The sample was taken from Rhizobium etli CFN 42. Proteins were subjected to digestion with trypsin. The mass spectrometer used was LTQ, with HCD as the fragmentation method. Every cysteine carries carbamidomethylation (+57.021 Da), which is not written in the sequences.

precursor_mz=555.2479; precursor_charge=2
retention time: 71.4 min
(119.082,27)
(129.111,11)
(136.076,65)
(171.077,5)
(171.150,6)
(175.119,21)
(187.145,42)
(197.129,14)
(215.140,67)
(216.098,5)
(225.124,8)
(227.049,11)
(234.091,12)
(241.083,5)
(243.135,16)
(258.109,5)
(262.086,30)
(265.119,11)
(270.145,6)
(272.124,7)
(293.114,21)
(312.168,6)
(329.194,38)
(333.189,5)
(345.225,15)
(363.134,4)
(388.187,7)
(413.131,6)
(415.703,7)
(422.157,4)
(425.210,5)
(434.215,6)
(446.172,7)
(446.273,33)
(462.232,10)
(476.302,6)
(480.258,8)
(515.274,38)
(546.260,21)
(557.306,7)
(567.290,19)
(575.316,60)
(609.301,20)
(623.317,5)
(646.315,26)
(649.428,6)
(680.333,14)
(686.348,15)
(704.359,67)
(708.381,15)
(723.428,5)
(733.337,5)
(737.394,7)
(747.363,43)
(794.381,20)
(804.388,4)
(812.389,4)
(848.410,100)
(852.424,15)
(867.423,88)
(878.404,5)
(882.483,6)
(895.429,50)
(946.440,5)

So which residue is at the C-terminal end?
Arginine (R)

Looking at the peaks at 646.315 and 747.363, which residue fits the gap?
The separation is 101.048, consistent with threonine (T) at residue mass 101.048.

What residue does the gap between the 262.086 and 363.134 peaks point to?
Peak-to-peak difference 101.048; matches threonine (T), residue mass 101.048.

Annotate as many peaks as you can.
y1 175.119
a2 234.091
b2 262.086
y3-NH3 312.168
y3 329.194
b3 363.134
y7-H2O++ 415.703
b4-H2O 446.172
y4 515.274
y5 646.315
y6 747.363
y7 848.410

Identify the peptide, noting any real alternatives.
TCTTMWPGR (confidence 99%)
Probable second peptide in the scan: TLTNAFETGR/2 at m/z 555.28, with b2 215.140, y3 333.189, y4 462.232, y5 609.301, y6 680.333, y7 794.381, y8 895.429